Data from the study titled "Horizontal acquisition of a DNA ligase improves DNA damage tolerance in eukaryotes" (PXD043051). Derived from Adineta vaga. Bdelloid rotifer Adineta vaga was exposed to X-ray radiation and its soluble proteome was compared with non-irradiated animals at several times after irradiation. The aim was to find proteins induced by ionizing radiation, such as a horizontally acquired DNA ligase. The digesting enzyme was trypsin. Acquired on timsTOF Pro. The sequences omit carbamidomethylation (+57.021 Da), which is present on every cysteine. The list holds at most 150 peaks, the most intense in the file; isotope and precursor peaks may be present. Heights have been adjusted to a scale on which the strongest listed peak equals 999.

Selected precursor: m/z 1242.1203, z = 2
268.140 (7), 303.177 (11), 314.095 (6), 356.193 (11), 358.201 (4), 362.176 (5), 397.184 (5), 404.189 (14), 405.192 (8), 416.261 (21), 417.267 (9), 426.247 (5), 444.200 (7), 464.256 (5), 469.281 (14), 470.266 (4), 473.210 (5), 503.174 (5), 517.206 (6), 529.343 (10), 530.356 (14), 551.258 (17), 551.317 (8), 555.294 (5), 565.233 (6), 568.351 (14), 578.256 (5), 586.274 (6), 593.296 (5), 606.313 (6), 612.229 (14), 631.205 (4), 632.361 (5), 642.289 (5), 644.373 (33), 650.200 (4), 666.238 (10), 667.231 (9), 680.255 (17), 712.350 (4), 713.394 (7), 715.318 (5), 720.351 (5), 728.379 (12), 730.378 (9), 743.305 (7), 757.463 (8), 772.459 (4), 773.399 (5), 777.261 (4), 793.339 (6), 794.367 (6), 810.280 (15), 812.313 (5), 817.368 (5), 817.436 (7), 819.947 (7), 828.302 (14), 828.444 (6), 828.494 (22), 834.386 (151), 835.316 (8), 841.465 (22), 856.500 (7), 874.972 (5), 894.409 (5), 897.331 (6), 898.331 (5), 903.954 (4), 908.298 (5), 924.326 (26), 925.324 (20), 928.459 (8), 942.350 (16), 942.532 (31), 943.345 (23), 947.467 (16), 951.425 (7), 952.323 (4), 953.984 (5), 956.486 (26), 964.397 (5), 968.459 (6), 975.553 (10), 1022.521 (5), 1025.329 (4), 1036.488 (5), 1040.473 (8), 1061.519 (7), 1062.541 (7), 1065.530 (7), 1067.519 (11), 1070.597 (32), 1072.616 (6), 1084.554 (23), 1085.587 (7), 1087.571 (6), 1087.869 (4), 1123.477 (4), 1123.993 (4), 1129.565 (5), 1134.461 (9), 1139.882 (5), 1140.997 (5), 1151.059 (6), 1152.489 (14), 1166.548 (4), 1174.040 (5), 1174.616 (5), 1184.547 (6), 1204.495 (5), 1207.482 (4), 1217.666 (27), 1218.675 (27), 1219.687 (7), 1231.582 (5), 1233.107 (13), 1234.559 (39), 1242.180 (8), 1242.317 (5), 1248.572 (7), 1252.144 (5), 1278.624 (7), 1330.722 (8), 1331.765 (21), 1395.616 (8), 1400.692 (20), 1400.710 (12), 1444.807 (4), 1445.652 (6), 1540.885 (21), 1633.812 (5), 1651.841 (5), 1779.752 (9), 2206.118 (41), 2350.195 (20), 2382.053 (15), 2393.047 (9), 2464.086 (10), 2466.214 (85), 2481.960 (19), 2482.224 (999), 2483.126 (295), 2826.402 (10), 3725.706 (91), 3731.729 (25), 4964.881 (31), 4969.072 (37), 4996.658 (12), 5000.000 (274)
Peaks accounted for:
b3	356.193
y3	404.189
y3 isotope	405.192
b4	469.281
y4	551.258
b5-NH3	551.317
b5	568.351
b6	728.379
y6-NH3	817.368
y6	834.386
b7	841.465
y7	947.467
b8	956.486
y8	1061.519
b9-NH3	1067.519
b9	1084.554
y9	1174.616
precursor-H2O^2+	1233.107
Rank 1: LNQIVCIDQPQLNIPWFNDR
Conf.: 90%
Modifications: only the fixed ones
Molecular formula: C111H171N31O32S
Precursor error: -6.7 ppm
Share of listed intensity explained: 11%
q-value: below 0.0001
Order not shown by the fragments: L1-Q3, P10-Q11, P15-W16, N18-R20